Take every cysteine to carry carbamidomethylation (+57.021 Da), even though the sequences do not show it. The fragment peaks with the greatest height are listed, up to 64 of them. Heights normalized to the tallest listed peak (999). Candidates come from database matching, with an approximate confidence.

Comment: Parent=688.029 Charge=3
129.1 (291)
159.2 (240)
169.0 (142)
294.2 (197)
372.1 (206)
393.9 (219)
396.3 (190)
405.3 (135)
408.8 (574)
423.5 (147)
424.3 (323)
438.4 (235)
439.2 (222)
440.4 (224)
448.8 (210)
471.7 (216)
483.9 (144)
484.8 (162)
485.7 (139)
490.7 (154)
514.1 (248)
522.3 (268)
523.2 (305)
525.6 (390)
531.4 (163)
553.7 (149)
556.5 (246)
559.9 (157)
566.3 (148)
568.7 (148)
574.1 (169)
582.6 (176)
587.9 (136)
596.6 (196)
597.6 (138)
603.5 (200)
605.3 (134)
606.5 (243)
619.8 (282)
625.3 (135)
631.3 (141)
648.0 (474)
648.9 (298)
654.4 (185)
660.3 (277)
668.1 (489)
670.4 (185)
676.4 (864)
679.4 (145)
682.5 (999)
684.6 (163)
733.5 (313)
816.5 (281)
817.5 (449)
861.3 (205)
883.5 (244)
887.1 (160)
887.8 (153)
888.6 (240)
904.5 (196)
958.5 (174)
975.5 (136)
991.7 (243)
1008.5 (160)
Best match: KTGFWLEELAAPYYVFK - 0.95
Neutral mass: 2061.065 Da | Order not shown by the fragments: K1-G3, F4-L6, L9-A11, P12-Y13, Y14-V15, F16-K17
Peak assignments:
129.1 (291) = unassigned
159.2 (240) = imm W
169.0 (142) = unassigned
294.2 (197) = y2
372.1 (206) = unassigned
393.9 (219) = unassigned
396.3 (190) = unassigned
405.3 (135) = unassigned
408.8 (574) = y6(2+)
423.5 (147) = unassigned
424.3 (323) = unassigned
438.4 (235) = unassigned
439.2 (222) = unassigned
440.4 (224) = unassigned
448.8 (210) = unassigned
471.7 (216) = unassigned
483.9 (144) = unassigned
484.8 (162) = unassigned
485.7 (139) = unassigned
490.7 (154) = unassigned
514.1 (248) = unassigned
522.3 (268) = unassigned
523.2 (305) = unassigned
525.6 (390) = unassigned
531.4 (163) = unassigned
553.7 (149) = unassigned
556.5 (246) = y4
559.9 (157) = unassigned
566.3 (148) = unassigned
568.7 (148) = unassigned
574.1 (169) = unassigned
582.6 (176) = unassigned
587.9 (136) = unassigned
596.6 (196) = unassigned
597.6 (138) = unassigned
603.5 (200) = unassigned
605.3 (134) = unassigned
606.5 (243) = unassigned
619.8 (282) = unassigned
625.3 (135) = unassigned
631.3 (141) = unassigned
648.0 (474) = unassigned
648.9 (298) = unassigned
654.4 (185) = unassigned
660.3 (277) = unassigned
668.1 (489) = unassigned
670.4 (185) = unassigned
676.4 (864) = unassigned
679.4 (145) = unassigned
682.5 (999) = unassigned
684.6 (163) = unassigned
733.5 (313) = b6
816.5 (281) = y6
817.5 (449) = unassigned
861.3 (205) = unassigned
883.5 (244) = unassigned
887.1 (160) = unassigned
887.8 (153) = unassigned
888.6 (240) = y14(2+)
904.5 (196) = unassigned
958.5 (174) = y8 or b16(2+)
975.5 (136) = unassigned
991.7 (243) = b8
1008.5 (160) = unassigned

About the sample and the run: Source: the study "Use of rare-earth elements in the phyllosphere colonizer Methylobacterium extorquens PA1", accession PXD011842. Sampled organism(s): Methylorubrum extorquens PA1. Conditions of this sample: strain: PA1; material: bacterial cells; setting: in planta (Arabidopsis thaliana phyllosphere). Peptides were generated by digestion with trypsin. Spectra from Orbitrap Fusion, fragmentation method HCD. Fragment masses are of low resolution, good to about 0.5 m/z.